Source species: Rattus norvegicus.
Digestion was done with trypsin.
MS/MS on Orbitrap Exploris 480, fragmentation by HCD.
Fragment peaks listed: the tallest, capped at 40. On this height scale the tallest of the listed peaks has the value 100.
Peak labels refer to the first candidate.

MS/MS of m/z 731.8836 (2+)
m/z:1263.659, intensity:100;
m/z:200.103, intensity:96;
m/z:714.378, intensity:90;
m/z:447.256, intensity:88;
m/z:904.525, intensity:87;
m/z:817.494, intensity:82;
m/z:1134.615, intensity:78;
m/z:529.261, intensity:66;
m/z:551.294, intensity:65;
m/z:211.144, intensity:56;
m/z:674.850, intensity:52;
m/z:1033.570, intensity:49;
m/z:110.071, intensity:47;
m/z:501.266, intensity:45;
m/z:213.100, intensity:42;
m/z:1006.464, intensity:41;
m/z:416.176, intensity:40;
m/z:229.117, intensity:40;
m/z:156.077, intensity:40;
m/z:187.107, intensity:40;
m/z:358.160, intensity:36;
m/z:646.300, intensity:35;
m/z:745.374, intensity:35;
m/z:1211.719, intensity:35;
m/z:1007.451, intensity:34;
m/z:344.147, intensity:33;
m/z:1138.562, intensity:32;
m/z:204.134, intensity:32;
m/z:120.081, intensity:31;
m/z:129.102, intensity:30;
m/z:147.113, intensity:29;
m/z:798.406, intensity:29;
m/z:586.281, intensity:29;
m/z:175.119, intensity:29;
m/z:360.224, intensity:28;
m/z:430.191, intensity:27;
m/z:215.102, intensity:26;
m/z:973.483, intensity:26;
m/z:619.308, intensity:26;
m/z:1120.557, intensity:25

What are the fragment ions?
[(175.119, "y1+"), (817.494, "y7+"), (904.525, "y8+"), (1033.570, "y9+"), (1134.615, "y10+"), (1263.659, "y11+"), (200.103, "b2+"), (430.191, "b4+"), (120.081, "imm. F")]

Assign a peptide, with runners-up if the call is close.
1. AQETESPLFLATR	99%
Looks chimeric with: DVEFEVVGDTPEK (2+, m/z 732.35): y1+ 147.113, b2+ 215.102, b3+ 344.147, y6+ 646.300, y7+ 745.374, y9+ 973.483, y10+ 1120.557